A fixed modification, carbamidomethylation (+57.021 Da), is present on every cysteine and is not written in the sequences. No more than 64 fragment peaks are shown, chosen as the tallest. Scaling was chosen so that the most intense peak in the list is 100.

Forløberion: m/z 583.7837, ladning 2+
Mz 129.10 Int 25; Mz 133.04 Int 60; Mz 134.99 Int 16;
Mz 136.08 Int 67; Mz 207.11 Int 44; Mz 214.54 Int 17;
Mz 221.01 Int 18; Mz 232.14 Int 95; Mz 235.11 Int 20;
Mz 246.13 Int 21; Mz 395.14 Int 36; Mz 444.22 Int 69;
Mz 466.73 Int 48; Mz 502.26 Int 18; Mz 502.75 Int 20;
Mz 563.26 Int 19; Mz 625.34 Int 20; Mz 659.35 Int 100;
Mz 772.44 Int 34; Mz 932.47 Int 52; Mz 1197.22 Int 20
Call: YACLSKPDGR
Assignment confidence: 99%
PTMs: only the fixed ones
Chemical formula: C49H79N15O16S
Calculated monoisotopic mass: 1165.5550 Da
Precursor error: -1.8 ppm
Share of listed intensity explained: 78%
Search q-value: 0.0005
Matched peaks: 659.35 is y6; 232.14 is y2; 444.22 is y4; 136.08 is immonium Y; 133.04 is immonium C(cam); 932.47 is y8; 466.73 is y8(2+); 207.11 is a2; 395.14 is b3; 772.44 is y7; 235.11 is b2; 502.26 is y9(2+)

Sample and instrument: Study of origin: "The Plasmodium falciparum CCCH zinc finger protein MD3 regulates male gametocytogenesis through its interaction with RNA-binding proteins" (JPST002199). Sample conditions: organism: Plasmodium falciparum. enzyme=trypsin. Precursors were fragmented using HCD.